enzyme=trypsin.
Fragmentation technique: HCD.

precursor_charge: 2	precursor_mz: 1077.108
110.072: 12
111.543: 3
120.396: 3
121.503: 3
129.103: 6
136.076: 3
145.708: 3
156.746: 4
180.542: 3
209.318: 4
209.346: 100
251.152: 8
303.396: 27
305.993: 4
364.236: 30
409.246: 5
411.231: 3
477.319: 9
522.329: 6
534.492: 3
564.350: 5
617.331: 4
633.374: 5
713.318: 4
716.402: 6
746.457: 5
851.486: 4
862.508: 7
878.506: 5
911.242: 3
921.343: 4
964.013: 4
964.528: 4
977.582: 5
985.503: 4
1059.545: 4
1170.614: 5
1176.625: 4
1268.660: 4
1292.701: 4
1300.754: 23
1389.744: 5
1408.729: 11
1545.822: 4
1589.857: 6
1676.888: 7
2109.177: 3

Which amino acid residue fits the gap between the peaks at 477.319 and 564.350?
Spacing 87.031 -> serine (S), residue mass 87.032.

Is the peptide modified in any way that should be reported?
The answer is no.

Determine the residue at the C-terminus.
That is lysine (K).

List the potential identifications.
LIHLSSLNVEANPKDLYVK
Reliability: very high
Competing matches: none found

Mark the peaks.
409.246 is y3 +YVK, 522.329 is y4 +L, 862.508 is y7 +PKD, 1176.625 is y10 +EAN, 1389.744 is y12 +NV, 1589.857 is y14 +SL, 1676.888 is y15 +S, 964.013 is y17(2+) +HL, 364.236 is b3 +LIH, 477.319 is b4 +L, 564.350 is b5 +S, 878.506 is b8 +SLN, 977.582 is b9 +V, 129.103 is y1-H2O, 633.374 is b6-H2O, 746.457 is b7-H2O, 617.331 is internal PKDLY, 716.402 is internal PKDLYV, 110.072 is Imm-H, 136.076 is Imm-Y